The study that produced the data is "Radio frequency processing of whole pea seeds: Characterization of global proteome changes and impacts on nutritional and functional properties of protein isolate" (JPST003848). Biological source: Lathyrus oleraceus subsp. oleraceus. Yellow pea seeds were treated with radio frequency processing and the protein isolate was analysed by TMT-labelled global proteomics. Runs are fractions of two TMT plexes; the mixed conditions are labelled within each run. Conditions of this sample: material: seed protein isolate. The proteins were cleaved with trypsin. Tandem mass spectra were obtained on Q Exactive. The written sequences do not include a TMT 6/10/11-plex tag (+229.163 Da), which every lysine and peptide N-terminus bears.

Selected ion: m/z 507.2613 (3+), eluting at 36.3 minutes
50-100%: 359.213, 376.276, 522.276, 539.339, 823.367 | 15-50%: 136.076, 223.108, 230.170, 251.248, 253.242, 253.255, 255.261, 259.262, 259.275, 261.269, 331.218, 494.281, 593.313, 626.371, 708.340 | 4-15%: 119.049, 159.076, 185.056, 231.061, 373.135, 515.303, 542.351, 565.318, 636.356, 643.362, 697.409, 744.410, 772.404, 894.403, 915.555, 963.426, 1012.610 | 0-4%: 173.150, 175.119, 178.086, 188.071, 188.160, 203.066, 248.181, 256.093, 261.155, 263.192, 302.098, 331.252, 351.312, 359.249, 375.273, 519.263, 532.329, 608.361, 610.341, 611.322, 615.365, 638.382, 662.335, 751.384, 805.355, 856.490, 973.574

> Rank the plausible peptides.
1) EYAN[Deamidated]DASYK [0.99]

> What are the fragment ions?
y1 at 376.276 | y2 at 539.339 | y3 at 626.371 | y4 at 697.409 | b1 at 359.213 | b2 at 522.276 | b3 at 593.313 | b4 at 708.340 | b5 at 823.367 | b6 at 894.403 | y1-NH3 at 359.249 | y3-H2O at 608.361 | b5-H2O at 805.355 | b7-H2O at 963.426 | a1 at 331.218 | a2 at 494.281 | a3 at 565.318 | internal AS at 159.076 | internal N[Deamidated]D-CO at 203.066 | internal N[Deamidated]D at 231.061 | internal AN[Deamidated]D at 302.098 | internal AN[Deamidated]DA at 373.135 | immonium Y at 136.076 | cleaved tag at 230.170

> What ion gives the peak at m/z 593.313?
The peak at m/z 593.313 is assigned to b3, which represents the first 3 residues (EYA), charge 1+.

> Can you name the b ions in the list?
b1, b2, b3, b4, b5 and b6.

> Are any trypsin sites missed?
No site was missed.